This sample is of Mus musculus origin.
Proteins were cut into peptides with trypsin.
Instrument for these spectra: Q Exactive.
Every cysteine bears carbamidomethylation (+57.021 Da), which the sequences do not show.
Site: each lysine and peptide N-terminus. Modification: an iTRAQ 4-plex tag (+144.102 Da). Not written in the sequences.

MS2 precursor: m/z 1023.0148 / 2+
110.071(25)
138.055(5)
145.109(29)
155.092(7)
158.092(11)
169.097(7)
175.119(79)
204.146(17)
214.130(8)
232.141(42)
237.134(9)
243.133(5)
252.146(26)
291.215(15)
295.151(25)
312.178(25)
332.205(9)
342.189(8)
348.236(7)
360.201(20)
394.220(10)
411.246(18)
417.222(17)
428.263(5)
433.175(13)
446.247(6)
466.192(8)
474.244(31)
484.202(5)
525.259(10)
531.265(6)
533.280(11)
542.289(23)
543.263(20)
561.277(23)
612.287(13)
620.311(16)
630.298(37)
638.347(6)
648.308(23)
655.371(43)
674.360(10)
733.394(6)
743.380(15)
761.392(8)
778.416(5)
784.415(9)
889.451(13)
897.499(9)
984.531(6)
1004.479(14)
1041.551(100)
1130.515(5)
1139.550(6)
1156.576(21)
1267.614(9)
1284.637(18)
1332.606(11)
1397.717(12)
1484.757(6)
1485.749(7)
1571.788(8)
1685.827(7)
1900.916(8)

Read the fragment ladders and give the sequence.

The precursor at m/z 1023.0148, charge 2+, has a neutral mass of 2044.015 Da.

Series: y; read from: C-terminus; start: water plus a proton (19.018):
y1 175.119: +156.101 = R
y2 312.178: +137.059 = H
y3 411.246: +99.068 = V
y4 542.289: +131.043 = M
y5 655.371: +113.082 = L/I
y6 784.415: +129.044 = E
y7 897.499: +113.084 = L/I
y8 984.531: +87.032 = S
y9 1041.551: +57.020 = G
y10 1156.576: +115.025 = D
y11 1284.637: +128.061 = Q
y12 1397.717: +113.080 = L/I
y13 1484.757: +87.040 = S
y14 1571.788: +87.031 = S
y(n) 1685.827: +114.039 = perhaps N, or G + G
Beyond the last y ion, up to the whole peptide (MH+): 359.20 = maybe N + T, or Q + S, after taking off the terminal +144.10; order not shown

Stepping through the b ions from the N-terminus, beginning from a proton (1.007):
b1 232.141: +231.134 = S with the terminal +144.10
b2 360.201: +128.060 = Q
b3 417.222: +57.021 = G
b4 474.244: +57.022 = G
b5 561.277: +87.033 = S
b6 648.308: +87.031 = S
b7 761.392: +113.084 = L/I
b8 889.451: +128.059 = Q
b9 1004.479: +115.028 = D

The peptide matched here is SQGGSSLQDGSLELMVHR; its mass is calculated as 2044.013 Da. Telling L from I takes more than these masses.

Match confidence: very high, 99%
Peak labels: 175.119 = y1, 312.178 = y2, 411.246 = y3, 542.289 = y4, 655.371 = y5, 784.415 = y6, 897.499 = y7, 984.531 = y8, 1041.551 = y9, 1156.576 = y10, 1284.637 = y11, 1397.717 = y12, 1484.757 = y13, 1571.788 = y14, 1685.827 = y16, 232.141 = b1, 360.201 = b2, 417.222 = b3, 474.244 = b4, 561.277 = b5, 648.308 = b6, 761.392 = b7, 889.451 = b8, 1004.479 = b9, 158.092 = y1-NH3, 295.151 = y2-NH3, 394.220 = y3-NH3, 525.259 = y4-NH3, 638.347 = y5-NH3, 1139.550 = y10-NH3, 1267.614 = y11-NH3, 342.189 = b2-H2O, 543.263 = b5-H2O, 630.298 = b6-H2O, 743.380 = b7-H2O, 1130.515 = b11-H2O, 204.146 = a1, 332.205 = a2, 446.247 = a4, 533.280 = a5, 620.311 = a6, 733.394 = a7, 237.134 = int(VH), 243.133 = int(LE), 110.071 = immonium H, 145.109 = intact tag, 1485.749 = y13 isotope